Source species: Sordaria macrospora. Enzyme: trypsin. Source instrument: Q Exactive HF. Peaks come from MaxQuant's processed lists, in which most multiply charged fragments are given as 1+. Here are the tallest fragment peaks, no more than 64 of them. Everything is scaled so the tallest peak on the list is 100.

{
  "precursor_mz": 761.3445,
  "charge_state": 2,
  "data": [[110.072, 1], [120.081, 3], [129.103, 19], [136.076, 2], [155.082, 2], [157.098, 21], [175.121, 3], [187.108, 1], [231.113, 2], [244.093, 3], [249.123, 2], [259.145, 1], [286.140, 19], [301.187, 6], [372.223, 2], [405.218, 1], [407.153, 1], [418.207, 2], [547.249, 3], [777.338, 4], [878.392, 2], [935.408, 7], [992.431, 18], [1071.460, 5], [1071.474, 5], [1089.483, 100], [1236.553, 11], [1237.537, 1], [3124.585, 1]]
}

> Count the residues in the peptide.
Its length is 14 residues.

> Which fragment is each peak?
immonium F 120.081
a2 129.103
int(PG) 155.082
b2 157.098
y1 175.121
int(EN) 244.093
b3 286.140
y3 418.207
y4 547.249
y6 777.338
y7 878.392
y8 935.408
y9 992.431
y10-H2O 1071.474
y10 1089.483
y11 1236.553

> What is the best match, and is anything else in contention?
{"GVEFPGGTTEENER": "99%"}

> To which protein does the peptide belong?
Pyrimidine-specific carbamoyl phosphate synthase-aspartate carbamoyl transferase (SMACR_00930, A0A8S8ZWV7), residues 420 to 433.

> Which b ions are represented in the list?
b2 and b3.

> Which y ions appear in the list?
y1, y3, y4, y6, y7, y8, y9, y10 and y11.

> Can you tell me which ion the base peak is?
Peak at m/z 1089.483, assigned y10: the last 10 residues (PGGTTEENER), charge 1+.